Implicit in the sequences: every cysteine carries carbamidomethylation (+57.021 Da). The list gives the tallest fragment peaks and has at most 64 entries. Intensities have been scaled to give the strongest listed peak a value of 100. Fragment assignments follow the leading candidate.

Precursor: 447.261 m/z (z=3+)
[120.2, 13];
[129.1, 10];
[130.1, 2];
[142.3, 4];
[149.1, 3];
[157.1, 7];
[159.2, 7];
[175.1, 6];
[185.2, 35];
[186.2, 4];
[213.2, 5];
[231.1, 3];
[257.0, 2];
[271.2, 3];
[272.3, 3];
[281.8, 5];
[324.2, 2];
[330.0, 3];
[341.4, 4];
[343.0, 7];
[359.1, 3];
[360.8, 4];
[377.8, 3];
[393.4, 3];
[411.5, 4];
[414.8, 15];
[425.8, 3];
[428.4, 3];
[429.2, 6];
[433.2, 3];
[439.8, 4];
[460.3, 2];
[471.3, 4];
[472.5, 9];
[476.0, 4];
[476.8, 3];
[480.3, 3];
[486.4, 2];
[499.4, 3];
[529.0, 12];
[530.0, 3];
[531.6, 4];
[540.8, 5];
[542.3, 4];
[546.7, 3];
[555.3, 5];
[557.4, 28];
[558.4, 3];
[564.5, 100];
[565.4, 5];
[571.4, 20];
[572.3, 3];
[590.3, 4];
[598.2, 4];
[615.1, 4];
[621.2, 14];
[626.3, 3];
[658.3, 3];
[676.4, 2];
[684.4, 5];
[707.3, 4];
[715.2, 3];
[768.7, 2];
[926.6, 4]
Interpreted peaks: 175.1 y1, 185.2 a2, 213.2 b2, 414.8 y7++, 460.3 y4, 472.5 y8++, 529.0 y9++, 557.4 y5, 558.4 y5 isotope, 564.5 y10++, 621.2 y11++
Likeliest peptide: VIAIDRDPTAIR 0.99
Intensity explained: 50% | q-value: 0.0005 | From protein: Ribosomal RNA small subunit methyltransferase H (rsmH, A9VW37) | Residues: 63-74 | Species: Methylorubrum extorquens

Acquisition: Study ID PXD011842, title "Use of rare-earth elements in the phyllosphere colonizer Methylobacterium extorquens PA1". This one is from Methylorubrum extorquens PA1. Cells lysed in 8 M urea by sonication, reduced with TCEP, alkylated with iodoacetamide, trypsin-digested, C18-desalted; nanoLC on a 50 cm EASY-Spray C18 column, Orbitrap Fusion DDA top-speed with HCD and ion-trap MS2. Recorded for this sample: strain: PA1; material: bacterial cells. The enzyme used for digestion was trypsin. Setup: Orbitrap Fusion, HCD. Fragment m/z values are accurate only to about 0.5.